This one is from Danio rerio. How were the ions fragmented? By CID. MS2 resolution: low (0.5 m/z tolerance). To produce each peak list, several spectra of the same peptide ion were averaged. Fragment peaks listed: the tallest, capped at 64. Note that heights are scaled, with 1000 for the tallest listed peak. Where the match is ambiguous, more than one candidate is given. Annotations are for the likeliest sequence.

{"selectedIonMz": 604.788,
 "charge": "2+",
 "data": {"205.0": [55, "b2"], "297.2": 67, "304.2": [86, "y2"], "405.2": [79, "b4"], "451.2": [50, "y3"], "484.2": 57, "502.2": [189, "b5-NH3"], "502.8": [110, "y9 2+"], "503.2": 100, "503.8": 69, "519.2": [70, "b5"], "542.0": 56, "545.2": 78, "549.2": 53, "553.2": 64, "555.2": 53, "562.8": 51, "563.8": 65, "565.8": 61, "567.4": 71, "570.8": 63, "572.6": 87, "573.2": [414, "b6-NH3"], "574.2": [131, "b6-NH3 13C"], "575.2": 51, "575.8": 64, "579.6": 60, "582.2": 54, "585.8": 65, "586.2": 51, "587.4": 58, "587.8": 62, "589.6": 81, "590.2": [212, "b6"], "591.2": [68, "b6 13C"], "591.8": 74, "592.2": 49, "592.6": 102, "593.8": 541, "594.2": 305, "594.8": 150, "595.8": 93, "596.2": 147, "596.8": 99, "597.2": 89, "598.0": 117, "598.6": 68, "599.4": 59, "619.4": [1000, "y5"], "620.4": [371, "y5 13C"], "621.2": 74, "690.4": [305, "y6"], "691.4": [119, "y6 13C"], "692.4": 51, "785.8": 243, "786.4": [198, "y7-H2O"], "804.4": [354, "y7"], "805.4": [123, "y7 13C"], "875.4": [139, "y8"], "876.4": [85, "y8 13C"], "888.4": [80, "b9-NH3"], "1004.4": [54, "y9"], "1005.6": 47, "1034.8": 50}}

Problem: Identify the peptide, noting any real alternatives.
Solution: GFEANAPAFER
Reliability: confident, 99%